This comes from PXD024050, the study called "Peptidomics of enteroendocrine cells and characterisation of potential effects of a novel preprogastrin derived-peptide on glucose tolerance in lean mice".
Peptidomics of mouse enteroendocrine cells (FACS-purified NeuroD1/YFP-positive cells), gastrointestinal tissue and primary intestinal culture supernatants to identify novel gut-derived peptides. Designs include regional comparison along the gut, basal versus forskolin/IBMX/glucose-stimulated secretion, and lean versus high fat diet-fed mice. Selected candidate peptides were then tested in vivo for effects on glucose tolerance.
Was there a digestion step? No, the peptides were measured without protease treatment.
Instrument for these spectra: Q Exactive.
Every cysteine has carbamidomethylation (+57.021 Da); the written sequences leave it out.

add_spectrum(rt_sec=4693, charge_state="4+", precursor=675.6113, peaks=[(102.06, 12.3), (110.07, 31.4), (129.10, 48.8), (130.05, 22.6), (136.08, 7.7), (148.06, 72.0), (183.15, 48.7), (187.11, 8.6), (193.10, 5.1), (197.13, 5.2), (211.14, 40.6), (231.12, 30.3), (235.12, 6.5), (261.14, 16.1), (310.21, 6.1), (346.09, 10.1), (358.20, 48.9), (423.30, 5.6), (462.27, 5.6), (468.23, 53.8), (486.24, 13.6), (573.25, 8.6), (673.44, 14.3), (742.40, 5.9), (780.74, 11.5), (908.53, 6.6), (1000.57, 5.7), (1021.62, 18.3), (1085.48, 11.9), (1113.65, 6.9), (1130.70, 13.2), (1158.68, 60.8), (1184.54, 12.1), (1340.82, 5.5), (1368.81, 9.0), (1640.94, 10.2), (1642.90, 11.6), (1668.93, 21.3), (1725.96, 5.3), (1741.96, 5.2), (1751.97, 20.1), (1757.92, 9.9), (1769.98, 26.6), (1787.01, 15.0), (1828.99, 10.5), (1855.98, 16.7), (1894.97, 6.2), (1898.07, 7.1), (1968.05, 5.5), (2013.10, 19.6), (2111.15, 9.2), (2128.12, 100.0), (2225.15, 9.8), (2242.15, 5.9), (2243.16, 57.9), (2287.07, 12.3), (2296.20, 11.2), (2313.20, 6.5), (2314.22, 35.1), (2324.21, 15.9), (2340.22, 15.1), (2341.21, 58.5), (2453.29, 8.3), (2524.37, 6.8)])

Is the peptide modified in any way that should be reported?
No, none.

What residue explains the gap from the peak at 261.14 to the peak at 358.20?
The gap is 97.06, which matches proline (P), residue mass 97.05.

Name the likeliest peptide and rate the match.
GYKHPVLLLHPLGGWTKDDDVPLE
Match probability: 99%
Alternatives: none close

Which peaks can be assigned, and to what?
E immonium 102.06, H immonium 110.07, y1-H2O 130.05, Y immonium 136.08, y1 148.06, internal PL-CO 183.15, a2 193.10, internal PV 197.13, internal PL 211.14, internal HP 235.12, y2 261.14, internal PVL 310.21, internal DDD 346.09, y3 358.20, internal PVLL 423.30, b4-H2O 468.23, b4 486.24, internal PVLLLH 673.44, b8 908.53, b9 1021.62, b10 1158.68, a12 1340.82, b12 1368.81, a15 1640.94, b15 1668.93, b16-H2O 1751.97, b16 1769.98, b17 1898.07, b18 2013.10, b19 2128.12, b20-H2O 2225.15, b20 2243.16, b21-H2O 2324.21